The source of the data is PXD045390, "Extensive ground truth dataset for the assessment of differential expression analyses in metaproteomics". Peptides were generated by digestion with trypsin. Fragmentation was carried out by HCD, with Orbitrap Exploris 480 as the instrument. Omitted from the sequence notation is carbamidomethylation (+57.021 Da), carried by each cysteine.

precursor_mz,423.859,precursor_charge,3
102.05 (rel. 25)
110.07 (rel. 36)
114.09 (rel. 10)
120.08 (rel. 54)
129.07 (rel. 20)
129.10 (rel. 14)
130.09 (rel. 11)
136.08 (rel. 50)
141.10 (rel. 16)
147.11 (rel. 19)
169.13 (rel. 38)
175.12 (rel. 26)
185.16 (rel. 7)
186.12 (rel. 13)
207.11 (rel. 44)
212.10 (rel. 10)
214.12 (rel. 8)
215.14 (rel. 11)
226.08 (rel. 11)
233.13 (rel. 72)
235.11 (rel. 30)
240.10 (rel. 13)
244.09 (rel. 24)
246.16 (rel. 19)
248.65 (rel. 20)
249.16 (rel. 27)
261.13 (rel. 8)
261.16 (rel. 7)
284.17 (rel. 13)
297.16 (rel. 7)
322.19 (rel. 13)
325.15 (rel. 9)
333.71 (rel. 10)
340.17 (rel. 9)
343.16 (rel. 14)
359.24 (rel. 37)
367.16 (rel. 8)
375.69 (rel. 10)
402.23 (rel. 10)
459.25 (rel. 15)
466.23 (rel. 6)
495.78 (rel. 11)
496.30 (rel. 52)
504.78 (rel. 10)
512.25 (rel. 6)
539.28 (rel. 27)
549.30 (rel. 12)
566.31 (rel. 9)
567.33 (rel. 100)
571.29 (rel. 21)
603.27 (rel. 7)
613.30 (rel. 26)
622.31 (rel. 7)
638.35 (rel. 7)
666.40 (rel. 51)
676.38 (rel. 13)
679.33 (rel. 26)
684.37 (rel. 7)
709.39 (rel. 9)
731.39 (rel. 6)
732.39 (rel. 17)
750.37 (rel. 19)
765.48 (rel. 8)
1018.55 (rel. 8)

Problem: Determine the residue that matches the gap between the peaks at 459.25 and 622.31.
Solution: The gap is 163.06, which matches tyrosine (Y), residue mass 163.06.

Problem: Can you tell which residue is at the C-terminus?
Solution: R, arginine.

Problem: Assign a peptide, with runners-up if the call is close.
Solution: EQDFAGYHFR - 0.99

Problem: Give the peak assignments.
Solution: 102.05 = a1+, 110.07 = H immonium, 120.08 = F immonium, 136.08 = Y immonium, 175.12 = y1+, 240.10 = b2-H2O+, 322.19 = y2+, 340.17 = y5++, 375.69 = y6++, 459.25 = y3+, 622.31 = y4+, 679.33 = y5+, 750.37 = y6+
Likely also present: M[Oxidation]IENVVAHLAR/3 at m/z 423.56, with 246.16 = y2+, 261.13 = b2+, 359.24 = y3+, 496.30 = y4+, 567.33 = y5+, 666.40 = y6+, 765.48 = y7+